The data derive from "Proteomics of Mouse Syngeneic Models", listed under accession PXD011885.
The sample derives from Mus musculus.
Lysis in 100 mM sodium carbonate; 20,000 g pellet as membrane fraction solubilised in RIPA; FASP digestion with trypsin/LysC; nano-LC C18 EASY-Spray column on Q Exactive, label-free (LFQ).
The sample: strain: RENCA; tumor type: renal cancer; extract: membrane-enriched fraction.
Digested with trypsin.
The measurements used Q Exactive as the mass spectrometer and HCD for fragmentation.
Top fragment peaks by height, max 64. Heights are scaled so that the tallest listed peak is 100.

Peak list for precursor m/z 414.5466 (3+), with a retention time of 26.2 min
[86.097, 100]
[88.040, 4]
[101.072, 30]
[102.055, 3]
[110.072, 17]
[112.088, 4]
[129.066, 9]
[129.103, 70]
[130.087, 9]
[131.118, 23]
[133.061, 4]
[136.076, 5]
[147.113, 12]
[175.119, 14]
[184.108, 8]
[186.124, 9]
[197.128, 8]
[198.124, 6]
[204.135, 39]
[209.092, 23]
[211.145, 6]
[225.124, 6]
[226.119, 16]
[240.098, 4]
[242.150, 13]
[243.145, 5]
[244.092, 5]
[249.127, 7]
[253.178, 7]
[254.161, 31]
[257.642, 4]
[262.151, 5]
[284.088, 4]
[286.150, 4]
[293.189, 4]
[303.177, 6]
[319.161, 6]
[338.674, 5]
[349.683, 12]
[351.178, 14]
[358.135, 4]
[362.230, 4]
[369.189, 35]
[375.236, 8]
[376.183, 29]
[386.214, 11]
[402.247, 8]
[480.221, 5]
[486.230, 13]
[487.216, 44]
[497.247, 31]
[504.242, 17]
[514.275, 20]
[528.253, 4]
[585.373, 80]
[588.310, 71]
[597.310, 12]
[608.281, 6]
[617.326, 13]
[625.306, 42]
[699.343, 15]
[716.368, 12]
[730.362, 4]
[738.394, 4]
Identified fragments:
| m/z | ion |
|---|---|
| 147.11 | y1 +K |
| 204.14 | y2 +G |
| 319.16 | y3 +D |
| 376.18 | y4 +G |
| 504.24 | y5 +Q |
| 617.33 | y6 +L |
| 254.16 | b2 +RP |
| 369.19 | b3 +D |
| 497.25 | b4 +Q |
| 249.13 | b4(2+) |
| 625.31 | b5 +Q |
| 738.39 | b6 +L |
| 129.10 | y1-H2O |
| 130.09 | y1-NH3 |
| 186.12 | y2-H2O |
| 486.23 | y5-H2O |
| 487.22 | y5-NH3 |
| 351.18 | b3-H2O |
| 480.22 | b4-NH3 |
| 608.28 | b5-NH3 |
| 597.31 | a5 |
| 242.15 | internal QL |
| 244.09 | internal DQ |
| 358.14 | internal QGDG |
| 86.10 | imm L/I |
| 88.04 | imm D |
| 101.07 | imm Q |
| 112.09 | imm R-NH3 |
Candidate: RPDQQLQGDGK
Certainty: confident, 99%
Also possible: -
Elemental formula: C50H84N18O19
Calculated mass: 1240.6160 Da
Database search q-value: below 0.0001
Protein: SERPINE1 mRNA-binding protein 1 (Serbp1, Q9CY58)
Protein positions: 112-122